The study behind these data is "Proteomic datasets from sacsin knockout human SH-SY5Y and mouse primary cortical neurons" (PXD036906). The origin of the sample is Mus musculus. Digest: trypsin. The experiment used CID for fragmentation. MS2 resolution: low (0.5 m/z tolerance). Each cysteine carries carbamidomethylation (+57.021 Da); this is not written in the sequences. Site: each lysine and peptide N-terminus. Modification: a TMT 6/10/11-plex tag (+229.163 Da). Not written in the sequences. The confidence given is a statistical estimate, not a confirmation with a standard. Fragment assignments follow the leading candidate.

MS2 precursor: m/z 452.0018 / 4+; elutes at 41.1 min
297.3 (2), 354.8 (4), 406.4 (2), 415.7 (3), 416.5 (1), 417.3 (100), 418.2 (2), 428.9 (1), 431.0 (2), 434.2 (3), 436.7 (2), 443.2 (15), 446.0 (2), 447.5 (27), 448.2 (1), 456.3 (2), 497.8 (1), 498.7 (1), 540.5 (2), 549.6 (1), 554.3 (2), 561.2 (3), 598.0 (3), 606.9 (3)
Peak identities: 561.2 y5, 606.9 y11 2+, 297.3 b3 2+, 354.8 b4 2+, 554.3 b8 2+, 443.2 y4-NH3, 540.5 y10-H2O 2+, 598.0 y11-H2O 2+, 447.5 precursor-H2O 4+
Plausible peptides:
- LIHDTANIHTSTPR	99%
Modifications: only the fixed ones | Monoisotopic mass: 1803.9794 Da | Backbone bonds with an ion: 4 of 13 | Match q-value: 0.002 | Observed mass: 1803.978 Da | Residues the ladder does not order: L1-H3, T5-I8, T10-R14